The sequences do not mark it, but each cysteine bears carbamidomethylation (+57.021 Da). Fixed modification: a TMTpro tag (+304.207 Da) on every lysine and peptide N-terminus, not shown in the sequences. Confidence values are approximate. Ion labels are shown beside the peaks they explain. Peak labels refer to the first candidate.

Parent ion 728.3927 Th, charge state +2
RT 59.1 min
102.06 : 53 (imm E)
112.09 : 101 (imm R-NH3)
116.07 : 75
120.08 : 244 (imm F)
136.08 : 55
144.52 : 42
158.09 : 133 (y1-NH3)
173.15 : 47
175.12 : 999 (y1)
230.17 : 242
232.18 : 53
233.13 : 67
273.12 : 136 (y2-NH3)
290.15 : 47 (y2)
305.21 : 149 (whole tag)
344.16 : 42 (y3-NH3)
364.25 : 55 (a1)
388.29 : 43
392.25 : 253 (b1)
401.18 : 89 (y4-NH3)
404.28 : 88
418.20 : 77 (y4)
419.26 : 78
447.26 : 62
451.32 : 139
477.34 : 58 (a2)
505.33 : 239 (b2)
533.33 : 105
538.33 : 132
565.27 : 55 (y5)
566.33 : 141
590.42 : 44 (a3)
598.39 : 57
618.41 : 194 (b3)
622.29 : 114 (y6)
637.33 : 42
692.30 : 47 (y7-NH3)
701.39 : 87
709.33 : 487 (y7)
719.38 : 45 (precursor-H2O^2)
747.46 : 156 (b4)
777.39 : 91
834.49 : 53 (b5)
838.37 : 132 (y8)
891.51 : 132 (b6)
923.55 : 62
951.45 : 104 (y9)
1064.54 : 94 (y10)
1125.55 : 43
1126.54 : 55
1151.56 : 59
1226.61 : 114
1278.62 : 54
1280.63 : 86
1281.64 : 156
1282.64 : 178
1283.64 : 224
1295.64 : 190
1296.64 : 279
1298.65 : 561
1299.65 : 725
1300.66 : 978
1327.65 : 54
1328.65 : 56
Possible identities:
1. SLIESGFGADR, probability 0.99
Mods: only the fixed ones
Elemental formula: C57[13C]7H103N15[15N]2O21
Precursor error: +1.3 ppm
Protein match: F9L1.8 protein (FNRL, Q9XI55)
Residues: 187-197
Neutral mass: 1454.771 Da

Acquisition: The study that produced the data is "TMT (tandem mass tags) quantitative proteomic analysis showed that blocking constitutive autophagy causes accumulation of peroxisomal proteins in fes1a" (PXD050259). The sample originates from Arabidopsis thaliana. Sample details: material: seedlings; medium: MS solid medium. The protease used was trypsin. Instrument: Q Exactive HF (fragmentation by HCD).